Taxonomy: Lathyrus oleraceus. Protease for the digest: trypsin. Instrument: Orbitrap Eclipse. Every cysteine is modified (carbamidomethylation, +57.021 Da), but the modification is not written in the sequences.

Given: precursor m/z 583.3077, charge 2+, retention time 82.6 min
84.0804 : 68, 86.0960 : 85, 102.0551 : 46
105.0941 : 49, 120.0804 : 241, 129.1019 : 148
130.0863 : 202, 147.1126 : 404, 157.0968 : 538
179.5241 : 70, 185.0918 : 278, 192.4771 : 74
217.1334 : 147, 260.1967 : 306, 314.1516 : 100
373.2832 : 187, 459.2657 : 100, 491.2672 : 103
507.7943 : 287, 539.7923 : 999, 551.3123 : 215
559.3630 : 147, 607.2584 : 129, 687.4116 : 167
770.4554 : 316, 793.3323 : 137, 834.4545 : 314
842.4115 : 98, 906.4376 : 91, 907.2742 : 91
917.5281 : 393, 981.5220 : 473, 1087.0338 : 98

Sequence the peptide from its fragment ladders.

Precursor m/z = 583.3077, charge = 2+, neutral mass = 1164.601 Da.

y ladder, read from the C-terminal end, beginning with water plus a proton (19.018):
y1 147.1126: +128.0948 = K
y2 260.1967: +113.0841 = L/I
y3 373.2832: +113.0865 = L/I
y4 559.3630: +186.0798 = W
y5 687.4116: +128.0486 = Q
y6 834.4545: +147.0429 = M(+15.99)
y7 981.5220: +147.0675 = F
The last y ion falls 184.09 short of MH+, which corresponds to maybe P + S; order not shown

b ladder, read from the N-terminal end, beginning with a proton (1.007):
b2 185.0918: +184.0845 = maybe P + S; order not shown
b ion 607.2584: +422.1666 = a gap, left open
b ion 793.3323: +186.0739 = W
MH+ - H2O - last b ion: 354.27 = a gap, left open

So far the sequence reads (184.0845 Da)FM(ox)QWLLK, with masses in place of the unread parts. L is written for L/I.

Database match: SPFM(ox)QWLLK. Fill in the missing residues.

SP weighs 184.085, for the gap of 184.0845.
Peptide mass: 1164.600 Da (calculated).

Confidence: very strong, 99%
Matched peaks:
84.0804 → imm. K-NH3
86.0960 → imm. L/I
120.0804 → imm. F
129.1019 → y1-H2O
130.0863 → y1-NH3
147.1126 → y1
157.0968 → a2
185.0918 → b2
260.1967 → y2
314.1516 → b3-H2O
373.2832 → y3
459.2657 → y7-CH4SO++
491.2672 → y7++
507.7943 → y8-CH4SO++
539.7923 → y8++
551.3123 → parent-CH4SO++
559.3630 → y4
607.2584 → b5
687.4116 → y5
770.4554 → y6-CH4SO
793.3323 → b6
834.4545 → y6
917.5281 → y7-CH4SO
981.5220 → y7